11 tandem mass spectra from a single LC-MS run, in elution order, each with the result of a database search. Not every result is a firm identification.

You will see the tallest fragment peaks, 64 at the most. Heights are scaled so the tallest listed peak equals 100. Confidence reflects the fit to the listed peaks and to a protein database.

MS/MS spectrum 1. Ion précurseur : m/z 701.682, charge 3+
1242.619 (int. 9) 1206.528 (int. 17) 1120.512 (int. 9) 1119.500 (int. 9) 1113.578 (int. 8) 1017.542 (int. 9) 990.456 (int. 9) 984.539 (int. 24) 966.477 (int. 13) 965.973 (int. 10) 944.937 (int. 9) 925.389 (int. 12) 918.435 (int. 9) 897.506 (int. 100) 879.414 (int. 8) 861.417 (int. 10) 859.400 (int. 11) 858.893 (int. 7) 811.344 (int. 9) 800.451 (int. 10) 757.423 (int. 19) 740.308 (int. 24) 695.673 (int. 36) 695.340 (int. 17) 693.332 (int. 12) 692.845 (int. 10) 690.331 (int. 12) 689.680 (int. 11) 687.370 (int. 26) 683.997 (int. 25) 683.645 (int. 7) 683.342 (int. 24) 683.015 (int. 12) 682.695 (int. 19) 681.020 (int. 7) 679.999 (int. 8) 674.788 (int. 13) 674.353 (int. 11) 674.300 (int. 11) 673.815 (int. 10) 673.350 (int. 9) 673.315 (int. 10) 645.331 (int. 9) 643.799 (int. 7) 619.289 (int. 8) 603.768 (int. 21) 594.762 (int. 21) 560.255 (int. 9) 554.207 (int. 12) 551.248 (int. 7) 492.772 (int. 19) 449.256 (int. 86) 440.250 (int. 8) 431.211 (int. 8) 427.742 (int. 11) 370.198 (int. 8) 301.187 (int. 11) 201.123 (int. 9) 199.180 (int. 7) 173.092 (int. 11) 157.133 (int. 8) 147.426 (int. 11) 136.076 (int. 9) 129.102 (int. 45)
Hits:
1. ATKTGC[Carbamidomethyl]LEEESPLTDGLGPK - fairly confident
Identified fragments: {"129.10": "y1-H2O", "173.09": "b2", "301.19": "b3", "431.21": "b8++", "440.25": "y9-H2O++", "449.26": "y9++", "492.77": "y10++", "551.25": "b10-H2O++", "560.26": "b10++", "594.76": "b11-H2O++", "603.77": "b11++", "619.29": "b6", "687.37": "y7", "695.67": "p-H2O+++", "800.45": "y8", "861.42": "b8", "897.51": "y9", "965.97": "y18++", "966.48": "y18++ 13C", "984.54": "y10", "990.46": "b9", "1113.58": "y11", "1119.50": "b10", "1120.51": "b10 13C", "1206.53": "b11", "1242.62": "y12"}

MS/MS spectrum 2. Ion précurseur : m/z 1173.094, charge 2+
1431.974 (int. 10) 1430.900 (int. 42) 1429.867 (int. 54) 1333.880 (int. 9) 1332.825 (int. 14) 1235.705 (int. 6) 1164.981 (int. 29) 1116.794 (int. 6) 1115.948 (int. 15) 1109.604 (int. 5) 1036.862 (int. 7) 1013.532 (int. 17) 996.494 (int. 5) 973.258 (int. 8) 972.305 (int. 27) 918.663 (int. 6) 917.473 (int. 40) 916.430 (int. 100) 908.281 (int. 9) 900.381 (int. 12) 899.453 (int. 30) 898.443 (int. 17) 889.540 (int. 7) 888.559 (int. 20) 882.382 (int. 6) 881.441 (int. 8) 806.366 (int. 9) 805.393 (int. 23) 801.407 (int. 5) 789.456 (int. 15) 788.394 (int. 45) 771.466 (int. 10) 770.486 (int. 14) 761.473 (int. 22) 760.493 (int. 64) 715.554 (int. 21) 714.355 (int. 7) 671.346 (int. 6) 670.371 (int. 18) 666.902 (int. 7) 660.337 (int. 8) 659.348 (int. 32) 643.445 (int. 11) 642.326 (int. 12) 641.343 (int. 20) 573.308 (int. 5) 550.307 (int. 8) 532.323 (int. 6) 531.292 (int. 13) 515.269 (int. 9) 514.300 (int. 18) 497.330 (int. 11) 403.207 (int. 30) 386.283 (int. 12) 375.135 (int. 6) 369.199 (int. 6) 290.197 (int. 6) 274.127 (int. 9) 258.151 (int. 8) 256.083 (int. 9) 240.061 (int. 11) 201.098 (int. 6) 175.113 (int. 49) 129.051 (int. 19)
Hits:
1. DSAEKQEQPPPSYKPLFLDR - tentative
Identified fragments: {"550.31": "y4", "898.44": "b16++", "899.45": "y15-NH3++"}

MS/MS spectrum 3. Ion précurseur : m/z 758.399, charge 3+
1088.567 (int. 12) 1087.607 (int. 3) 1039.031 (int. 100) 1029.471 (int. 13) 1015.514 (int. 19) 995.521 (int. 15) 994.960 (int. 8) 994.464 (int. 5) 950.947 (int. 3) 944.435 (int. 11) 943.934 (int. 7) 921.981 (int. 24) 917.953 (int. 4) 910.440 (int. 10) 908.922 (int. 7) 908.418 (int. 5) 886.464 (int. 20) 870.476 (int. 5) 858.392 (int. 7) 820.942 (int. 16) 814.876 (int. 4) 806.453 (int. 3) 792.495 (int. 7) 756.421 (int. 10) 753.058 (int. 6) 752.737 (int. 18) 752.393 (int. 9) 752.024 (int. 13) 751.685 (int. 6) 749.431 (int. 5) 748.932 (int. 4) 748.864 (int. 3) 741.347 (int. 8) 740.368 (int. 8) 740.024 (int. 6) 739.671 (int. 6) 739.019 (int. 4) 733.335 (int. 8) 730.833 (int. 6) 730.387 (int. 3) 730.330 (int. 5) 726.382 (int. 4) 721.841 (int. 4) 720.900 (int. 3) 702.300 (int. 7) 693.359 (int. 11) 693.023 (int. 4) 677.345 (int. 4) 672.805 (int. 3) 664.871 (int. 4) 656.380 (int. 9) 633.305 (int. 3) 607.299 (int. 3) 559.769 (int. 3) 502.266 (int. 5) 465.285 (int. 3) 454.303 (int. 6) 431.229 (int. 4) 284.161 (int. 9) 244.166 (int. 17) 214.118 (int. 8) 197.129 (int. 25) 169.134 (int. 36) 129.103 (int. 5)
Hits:
1. PVSFAMEAERPEHPLQPLPK - confident
Identified fragments: {"129.10": "y1-H2O", "169.13": "a2", "197.13": "b2", "244.17": "y2", "284.16": "b3", "431.23": "b4", "454.30": "y4", "465.29": "y8++", "502.27": "b5", "559.77": "b10++", "633.31": "b6", "656.38": "y11++", "693.02": "y18+++", "693.36": "y18+++ 13C", "720.90": "y12++", "741.35": "b13++", "752.39": "p-H2O+++", "756.42": "y13++", "792.50": "y7", "820.94": "y14++", "886.46": "y15++", "910.44": "b16++", "921.98": "y16++", "995.52": "y17++", "1015.51": "b18++", "1039.03": "y18++", "1088.57": "y19++"}

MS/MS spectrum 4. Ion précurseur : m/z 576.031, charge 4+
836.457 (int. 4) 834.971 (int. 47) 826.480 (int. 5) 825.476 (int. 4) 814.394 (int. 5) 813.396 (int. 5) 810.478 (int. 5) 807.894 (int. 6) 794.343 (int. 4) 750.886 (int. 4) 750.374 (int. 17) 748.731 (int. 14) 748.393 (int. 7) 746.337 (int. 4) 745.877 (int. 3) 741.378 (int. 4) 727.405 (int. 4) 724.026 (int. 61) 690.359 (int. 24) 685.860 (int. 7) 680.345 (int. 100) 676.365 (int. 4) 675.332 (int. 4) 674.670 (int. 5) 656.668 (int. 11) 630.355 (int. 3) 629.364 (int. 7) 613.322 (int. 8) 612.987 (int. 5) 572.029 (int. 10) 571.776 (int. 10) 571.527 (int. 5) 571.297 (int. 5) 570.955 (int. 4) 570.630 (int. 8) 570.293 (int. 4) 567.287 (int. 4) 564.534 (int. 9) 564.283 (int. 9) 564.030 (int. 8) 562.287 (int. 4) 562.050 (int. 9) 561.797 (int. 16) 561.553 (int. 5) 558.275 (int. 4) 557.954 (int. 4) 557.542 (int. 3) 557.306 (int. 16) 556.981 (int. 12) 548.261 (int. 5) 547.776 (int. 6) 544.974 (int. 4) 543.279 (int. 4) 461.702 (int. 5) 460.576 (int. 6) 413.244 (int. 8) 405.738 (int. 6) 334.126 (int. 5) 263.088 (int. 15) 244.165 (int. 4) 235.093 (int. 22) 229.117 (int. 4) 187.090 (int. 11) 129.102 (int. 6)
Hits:
1. MMAMNSKQPFGMHPVLQEPK - fairly confident
Identified fragments: {"129.10": "y1-H2O", "235.09": "a2", "244.17": "y2", "263.09": "b2", "334.13": "b3", "405.74": "y7++", "460.58": "y12+++", "461.70": "b8++", "571.53": "p-H2O++++", "571.78": "p-NH3++++", "572.03": "p-NH3++++ 13C", "612.99": "y16+++", "613.32": "y16+++ 13C", "656.67": "y17+++", "680.35": "y18+++", "690.36": "y12++", "724.03": "y19+++", "745.88": "y13-NH3++", "794.34": "b7", "810.48": "y7"}

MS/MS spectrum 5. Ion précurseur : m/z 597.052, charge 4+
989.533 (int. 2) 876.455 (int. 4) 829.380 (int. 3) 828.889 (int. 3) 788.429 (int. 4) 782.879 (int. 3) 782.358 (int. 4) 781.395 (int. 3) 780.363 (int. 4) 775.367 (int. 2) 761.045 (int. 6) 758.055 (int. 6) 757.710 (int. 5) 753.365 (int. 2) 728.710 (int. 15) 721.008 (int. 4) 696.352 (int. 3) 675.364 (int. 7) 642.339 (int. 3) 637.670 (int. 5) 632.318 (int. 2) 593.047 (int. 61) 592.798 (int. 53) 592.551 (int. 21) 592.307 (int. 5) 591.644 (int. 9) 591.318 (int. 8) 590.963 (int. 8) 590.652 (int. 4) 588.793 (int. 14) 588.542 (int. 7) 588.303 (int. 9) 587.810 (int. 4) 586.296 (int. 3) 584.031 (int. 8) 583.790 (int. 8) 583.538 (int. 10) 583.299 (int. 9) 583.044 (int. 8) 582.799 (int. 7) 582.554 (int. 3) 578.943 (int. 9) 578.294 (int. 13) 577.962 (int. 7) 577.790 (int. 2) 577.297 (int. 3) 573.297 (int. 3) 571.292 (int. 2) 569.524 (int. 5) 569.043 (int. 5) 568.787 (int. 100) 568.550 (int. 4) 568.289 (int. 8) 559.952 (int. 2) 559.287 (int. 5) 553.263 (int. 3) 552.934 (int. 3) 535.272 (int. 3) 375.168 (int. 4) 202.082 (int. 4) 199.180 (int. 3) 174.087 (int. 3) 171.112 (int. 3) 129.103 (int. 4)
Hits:
1. NSC[Carbamidomethyl]LALHQKTHIGEKPYTC[Carbamidomethyl]K - fairly confident
Identified fragments: {"129.10": "y1-H2O", "171.11": "int. IG", "174.09": "a2", "202.08": "b2", "568.29": "b10-H2O++", "568.79": "b10-NH3++", "573.30": "b15+++", "577.30": "b10++", "592.55": "p-H2O++++", "592.80": "p-NH3++++", "593.05": "p-NH3++++ 13C", "637.67": "y16+++", "675.36": "y17+++", "728.71": "y18+++", "757.71": "y19+++"}

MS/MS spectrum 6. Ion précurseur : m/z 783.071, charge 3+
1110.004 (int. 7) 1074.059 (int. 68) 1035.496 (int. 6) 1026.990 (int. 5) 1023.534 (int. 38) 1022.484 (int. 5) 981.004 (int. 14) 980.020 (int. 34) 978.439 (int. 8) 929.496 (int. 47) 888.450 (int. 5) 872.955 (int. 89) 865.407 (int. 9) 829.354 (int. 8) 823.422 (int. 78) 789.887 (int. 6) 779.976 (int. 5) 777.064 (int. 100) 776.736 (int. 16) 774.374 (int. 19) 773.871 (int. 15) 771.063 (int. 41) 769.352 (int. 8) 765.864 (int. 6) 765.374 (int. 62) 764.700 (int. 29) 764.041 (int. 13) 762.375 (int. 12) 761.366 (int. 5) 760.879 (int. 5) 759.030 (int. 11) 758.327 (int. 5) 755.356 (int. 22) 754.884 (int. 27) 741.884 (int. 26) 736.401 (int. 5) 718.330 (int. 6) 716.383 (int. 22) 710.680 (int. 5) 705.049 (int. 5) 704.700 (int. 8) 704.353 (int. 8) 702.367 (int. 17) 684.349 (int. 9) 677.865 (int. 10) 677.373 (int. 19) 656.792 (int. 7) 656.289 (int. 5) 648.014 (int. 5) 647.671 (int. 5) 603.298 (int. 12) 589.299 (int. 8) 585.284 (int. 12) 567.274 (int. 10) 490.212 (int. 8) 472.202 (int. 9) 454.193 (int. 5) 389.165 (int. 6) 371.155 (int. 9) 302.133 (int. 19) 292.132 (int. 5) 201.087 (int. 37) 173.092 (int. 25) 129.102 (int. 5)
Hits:
1. AETSTLVYEPWRDSLTLHTK - fairly confident
Identified fragments: {"129.10": "y1-H2O", "173.09": "a2", "201.09": "b2", "302.13": "b3", "371.16": "b4-H2O", "389.17": "b4", "472.20": "b5-H2O", "490.21": "b5", "585.28": "b6-H2O", "603.30": "b6", "677.37": "y11++", "702.37": "b7", "741.88": "y12++", "765.86": "b13-H2O++", "777.06": "p-H2O+++", "823.42": "y13++", "872.96": "y14++", "929.50": "y15++", "980.02": "y16++", "1023.53": "y17++", "1074.06": "y18++"}

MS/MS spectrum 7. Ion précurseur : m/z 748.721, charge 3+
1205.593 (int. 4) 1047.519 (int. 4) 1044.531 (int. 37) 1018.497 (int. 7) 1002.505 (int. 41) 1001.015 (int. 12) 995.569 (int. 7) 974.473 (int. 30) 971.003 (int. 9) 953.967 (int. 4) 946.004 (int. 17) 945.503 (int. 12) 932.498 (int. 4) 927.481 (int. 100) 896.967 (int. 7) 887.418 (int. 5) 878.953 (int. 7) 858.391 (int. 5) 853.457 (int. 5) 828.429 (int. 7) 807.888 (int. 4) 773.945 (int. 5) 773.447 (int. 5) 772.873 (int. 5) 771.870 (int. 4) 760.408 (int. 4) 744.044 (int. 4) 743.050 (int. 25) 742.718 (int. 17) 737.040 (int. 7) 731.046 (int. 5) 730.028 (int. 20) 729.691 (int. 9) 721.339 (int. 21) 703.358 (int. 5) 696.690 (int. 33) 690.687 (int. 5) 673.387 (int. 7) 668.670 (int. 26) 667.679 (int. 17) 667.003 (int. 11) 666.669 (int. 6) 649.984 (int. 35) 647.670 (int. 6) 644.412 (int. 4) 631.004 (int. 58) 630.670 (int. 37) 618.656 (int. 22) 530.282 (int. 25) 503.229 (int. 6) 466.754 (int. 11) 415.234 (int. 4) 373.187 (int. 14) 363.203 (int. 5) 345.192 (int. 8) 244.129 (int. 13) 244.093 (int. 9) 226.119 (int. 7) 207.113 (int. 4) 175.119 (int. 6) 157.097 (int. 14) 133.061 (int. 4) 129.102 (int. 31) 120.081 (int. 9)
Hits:
1. GVSFPTHLSISADC[Carbamidomethyl]QDLLKR - confident
Identified fragments: {"120.08": "imm(F)", "129.10": "a2", "157.10": "b2", "175.12": "y1", "226.12": "b3-H2O", "244.13": "b3", "373.19": "b4-H2O", "466.75": "y7++", "644.41": "y5", "667.68": "y17+++", "696.69": "y18+++", "703.36": "y12++", "742.72": "p-H2O+++", "743.05": "p-NH3+++", "828.43": "y14++", "858.39": "b16++", "878.95": "y15++", "927.48": "y16++", "932.50": "y7", "1001.02": "y17++", "1044.53": "y18++", "1047.52": "y8", "1205.59": "y10"}

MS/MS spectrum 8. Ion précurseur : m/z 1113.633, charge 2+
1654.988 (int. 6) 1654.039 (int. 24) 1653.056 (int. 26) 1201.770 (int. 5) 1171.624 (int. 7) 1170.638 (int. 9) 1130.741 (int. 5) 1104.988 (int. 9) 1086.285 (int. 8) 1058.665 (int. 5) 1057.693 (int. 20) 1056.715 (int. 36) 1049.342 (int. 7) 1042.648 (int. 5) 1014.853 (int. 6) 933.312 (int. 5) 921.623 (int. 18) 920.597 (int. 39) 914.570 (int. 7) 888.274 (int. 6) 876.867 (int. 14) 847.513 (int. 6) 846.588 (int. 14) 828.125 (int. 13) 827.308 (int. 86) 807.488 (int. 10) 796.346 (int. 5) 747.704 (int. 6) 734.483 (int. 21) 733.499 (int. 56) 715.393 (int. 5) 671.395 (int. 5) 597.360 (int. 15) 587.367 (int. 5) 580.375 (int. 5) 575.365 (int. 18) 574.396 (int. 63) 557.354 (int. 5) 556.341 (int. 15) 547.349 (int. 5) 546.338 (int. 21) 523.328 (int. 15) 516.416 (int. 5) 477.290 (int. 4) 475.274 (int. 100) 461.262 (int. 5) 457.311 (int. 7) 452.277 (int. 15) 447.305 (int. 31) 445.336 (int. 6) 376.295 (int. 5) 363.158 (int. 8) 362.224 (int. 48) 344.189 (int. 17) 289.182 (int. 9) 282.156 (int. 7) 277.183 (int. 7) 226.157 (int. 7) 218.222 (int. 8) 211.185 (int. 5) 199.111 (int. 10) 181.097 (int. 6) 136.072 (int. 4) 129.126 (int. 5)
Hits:
1. PTYLVPKDQQPILPIAYAAK - tentative
Identified fragments: {"181.10": "b2-H2O", "199.11": "b2", "289.18": "y3", "1170.64": "b10"}

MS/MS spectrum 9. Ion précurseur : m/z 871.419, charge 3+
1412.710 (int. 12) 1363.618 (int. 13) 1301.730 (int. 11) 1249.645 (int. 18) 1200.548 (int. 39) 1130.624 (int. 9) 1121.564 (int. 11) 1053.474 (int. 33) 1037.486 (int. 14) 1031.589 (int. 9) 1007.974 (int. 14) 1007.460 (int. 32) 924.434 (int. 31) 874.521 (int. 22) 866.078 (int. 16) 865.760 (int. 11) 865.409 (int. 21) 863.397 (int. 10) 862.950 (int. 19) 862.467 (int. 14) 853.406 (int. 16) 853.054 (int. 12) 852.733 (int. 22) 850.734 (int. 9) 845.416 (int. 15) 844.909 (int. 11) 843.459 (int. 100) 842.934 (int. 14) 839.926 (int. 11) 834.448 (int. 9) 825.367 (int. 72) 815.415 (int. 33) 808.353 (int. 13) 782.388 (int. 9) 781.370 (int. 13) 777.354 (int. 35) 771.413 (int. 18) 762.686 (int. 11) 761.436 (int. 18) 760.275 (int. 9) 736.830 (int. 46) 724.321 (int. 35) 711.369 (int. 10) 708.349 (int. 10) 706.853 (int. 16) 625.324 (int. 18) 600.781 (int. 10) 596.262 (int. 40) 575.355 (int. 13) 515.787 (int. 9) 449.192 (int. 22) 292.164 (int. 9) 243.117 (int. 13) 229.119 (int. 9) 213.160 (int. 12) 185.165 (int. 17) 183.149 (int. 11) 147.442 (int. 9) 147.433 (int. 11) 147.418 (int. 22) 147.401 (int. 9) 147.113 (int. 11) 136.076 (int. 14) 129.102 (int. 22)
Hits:
1. IVYKAWLC[Carbamidomethyl]SQYFEVTQFNC[Carbamidomethyl]R - confident
Identified fragments: {"136.08": "imm(Y)", "185.17": "a2", "213.16": "b2", "229.12": "int. EV", "292.16": "int. YK", "449.19": "y3", "575.36": "b5", "596.26": "y4", "600.78": "y9++", "625.32": "b10++", "706.85": "b11++", "724.32": "y5", "761.44": "b6", "808.35": "y6-NH3", "825.37": "y6", "844.91": "b13++", "845.42": "b13++ 13C", "865.41": "p-H2O+++", "874.52": "b7", "924.43": "y7", "1053.47": "y8", "1121.56": "b9", "1200.55": "y9", "1249.65": "b10", "1363.62": "y10", "1412.71": "b11"}

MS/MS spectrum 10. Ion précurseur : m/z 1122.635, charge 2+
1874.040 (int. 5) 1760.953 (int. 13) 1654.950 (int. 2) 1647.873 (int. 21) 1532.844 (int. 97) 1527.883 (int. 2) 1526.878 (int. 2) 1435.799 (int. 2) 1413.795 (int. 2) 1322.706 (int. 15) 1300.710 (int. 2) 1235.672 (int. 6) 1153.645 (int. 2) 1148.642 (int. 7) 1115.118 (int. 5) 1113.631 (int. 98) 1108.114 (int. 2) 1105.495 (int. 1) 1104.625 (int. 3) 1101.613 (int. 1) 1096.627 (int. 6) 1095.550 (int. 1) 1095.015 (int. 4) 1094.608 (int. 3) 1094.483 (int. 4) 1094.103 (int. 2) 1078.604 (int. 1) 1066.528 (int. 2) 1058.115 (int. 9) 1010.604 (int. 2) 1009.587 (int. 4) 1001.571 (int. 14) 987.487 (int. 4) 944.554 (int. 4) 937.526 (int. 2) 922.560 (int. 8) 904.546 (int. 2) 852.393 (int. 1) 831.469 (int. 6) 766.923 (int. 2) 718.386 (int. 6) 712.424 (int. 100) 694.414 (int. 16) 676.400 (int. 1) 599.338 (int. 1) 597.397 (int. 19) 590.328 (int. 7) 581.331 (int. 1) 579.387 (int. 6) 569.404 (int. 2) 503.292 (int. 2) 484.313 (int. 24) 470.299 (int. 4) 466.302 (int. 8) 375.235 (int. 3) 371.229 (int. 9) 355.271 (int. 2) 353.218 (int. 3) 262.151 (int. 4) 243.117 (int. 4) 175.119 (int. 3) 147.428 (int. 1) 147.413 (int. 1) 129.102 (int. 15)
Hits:
1. ELKILDPISSGFLLQSQLSR - confident
Identified fragments: {"175.12": "y1", "262.15": "y2", "353.22": "b3-H2O", "355.27": "int. LKI", "371.23": "b3", "375.24": "y3", "466.30": "b4-H2O", "470.30": "int. KILD", "484.31": "b4", "503.29": "y4", "569.40": "a5", "579.39": "b5-H2O", "590.33": "y5", "597.40": "b5", "694.41": "b6-H2O", "712.42": "b6", "718.39": "y6", "766.92": "y14++", "831.47": "y7", "904.55": "b8-H2O", "922.56": "b8", "937.53": "y17++", "944.55": "y8", "1001.57": "y18++", "1009.59": "b9", "1058.12": "y19++", "1078.60": "b10-H2O", "1096.63": "b10", "1113.63": "p-H2O++", "1148.64": "y10", "1153.65": "b11", "1235.67": "y11", "1300.71": "b12", "1322.71": "y12", "1413.80": "b13", "1435.80": "y13", "1526.88": "b14", "1527.88": "b14 13C", "1532.84": "y14", "1647.87": "y15", "1654.95": "b15", "1760.95": "y16", "1874.04": "y17"}

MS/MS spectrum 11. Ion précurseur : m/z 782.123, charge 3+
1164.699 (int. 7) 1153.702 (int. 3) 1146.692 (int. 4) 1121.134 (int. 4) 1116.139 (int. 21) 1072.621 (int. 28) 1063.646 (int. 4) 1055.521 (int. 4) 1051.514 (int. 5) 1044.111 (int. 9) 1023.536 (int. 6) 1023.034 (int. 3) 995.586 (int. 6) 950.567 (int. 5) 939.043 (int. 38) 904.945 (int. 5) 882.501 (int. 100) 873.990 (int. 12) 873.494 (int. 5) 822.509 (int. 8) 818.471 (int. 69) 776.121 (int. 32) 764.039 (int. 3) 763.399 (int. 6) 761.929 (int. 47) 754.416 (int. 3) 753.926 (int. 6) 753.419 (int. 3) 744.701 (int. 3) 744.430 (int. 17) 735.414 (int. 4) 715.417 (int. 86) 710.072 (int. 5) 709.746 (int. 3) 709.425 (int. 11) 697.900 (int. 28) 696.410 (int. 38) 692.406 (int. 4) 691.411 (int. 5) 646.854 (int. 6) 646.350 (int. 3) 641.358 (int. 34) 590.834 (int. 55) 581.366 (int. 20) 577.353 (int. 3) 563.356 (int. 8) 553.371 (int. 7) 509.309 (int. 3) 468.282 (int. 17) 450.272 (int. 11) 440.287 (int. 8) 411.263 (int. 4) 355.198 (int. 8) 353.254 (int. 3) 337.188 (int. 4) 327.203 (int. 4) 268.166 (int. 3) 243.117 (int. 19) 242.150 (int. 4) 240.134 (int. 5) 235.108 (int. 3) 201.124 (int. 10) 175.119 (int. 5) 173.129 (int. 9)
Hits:
1. LSGPLLQLQLTPPLQLRWDR - confident
Identified fragments: {"173.13": "a2", "175.12": "y1", "201.12": "b2", "240.13": "b3-H2O", "242.15": "int. LQ", "268.17": "int. GPL", "327.20": "a4", "337.19": "b4-H2O", "355.20": "b4", "440.29": "a5", "450.27": "b5-H2O", "468.28": "b5", "553.37": "a6", "563.36": "b6-H2O", "581.37": "b6", "590.83": "y9++", "641.36": "y10++", "691.41": "b7-H2O", "696.41": "y17+++", "697.90": "y11++", "709.43": "b7", "715.42": "y18+++", "744.43": "y19+++", "753.42": "y12-NH3++", "761.93": "y12++", "776.12": "p-H2O+++", "818.47": "y13++", "822.51": "b8", "873.49": "y14-H2O++", "873.99": "y14-NH3++", "882.50": "y14++", "939.04": "y15++", "950.57": "b9", "995.59": "y16++", "1044.11": "y17++", "1063.65": "b10", "1072.62": "y18++", "1116.14": "y19++", "1146.69": "b11-H2O", "1164.70": "b11"}

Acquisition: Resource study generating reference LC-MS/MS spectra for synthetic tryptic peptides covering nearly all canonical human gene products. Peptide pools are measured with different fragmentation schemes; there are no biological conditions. Fragmentation mode: HCD. These are synthetic peptides, not a digest.